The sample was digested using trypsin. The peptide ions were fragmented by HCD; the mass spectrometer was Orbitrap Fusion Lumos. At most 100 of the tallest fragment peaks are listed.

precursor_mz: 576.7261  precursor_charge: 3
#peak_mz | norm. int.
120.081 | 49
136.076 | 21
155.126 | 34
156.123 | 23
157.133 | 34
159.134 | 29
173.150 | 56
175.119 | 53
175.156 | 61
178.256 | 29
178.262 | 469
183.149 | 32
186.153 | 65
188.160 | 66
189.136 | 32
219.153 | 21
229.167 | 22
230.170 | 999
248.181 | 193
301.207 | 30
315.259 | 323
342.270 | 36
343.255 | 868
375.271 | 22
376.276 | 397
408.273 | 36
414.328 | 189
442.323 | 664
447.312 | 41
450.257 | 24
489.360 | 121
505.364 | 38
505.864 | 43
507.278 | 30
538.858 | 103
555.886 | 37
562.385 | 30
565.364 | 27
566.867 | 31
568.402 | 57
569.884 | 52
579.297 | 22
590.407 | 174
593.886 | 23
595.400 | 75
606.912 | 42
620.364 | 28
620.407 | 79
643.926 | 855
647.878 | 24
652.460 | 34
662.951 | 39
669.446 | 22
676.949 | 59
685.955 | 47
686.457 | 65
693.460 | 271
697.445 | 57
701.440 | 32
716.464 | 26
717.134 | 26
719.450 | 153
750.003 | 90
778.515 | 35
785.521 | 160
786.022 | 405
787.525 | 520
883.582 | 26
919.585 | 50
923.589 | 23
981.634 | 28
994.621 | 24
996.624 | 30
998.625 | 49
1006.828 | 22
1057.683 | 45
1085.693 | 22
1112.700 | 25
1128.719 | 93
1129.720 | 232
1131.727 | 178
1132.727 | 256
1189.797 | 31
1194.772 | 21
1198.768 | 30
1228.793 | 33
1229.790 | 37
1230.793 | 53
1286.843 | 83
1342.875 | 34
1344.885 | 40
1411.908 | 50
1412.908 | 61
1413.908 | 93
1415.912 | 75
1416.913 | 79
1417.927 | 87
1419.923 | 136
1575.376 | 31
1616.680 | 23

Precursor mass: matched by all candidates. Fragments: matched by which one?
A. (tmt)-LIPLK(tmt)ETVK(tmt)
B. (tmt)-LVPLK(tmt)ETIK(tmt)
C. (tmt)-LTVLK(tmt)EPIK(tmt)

Candidate B. Number of matched b and y ions: 4 for A, 17 for B and 6 for C.

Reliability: 0.99
Annotated peaks:
230.17  whole tag
315.26  a1
343.26  b1
376.28  y1
414.33  a2
442.32  b2
489.36  y2
505.36  b5 2+
505.86  b5 2+ M+1
538.86  y5 2+
568.40  internal PLK(tmt)
569.88  b6 2+
590.41  y3
595.40  y6 2+
620.41  b7 2+
643.93  y7 2+
652.46  b4
676.95  b8 2+
693.46  y8 2+
697.45  internal PLK(tmt)E
701.44  y4-H2O
719.45  y4
1189.80  y6
1286.84  y7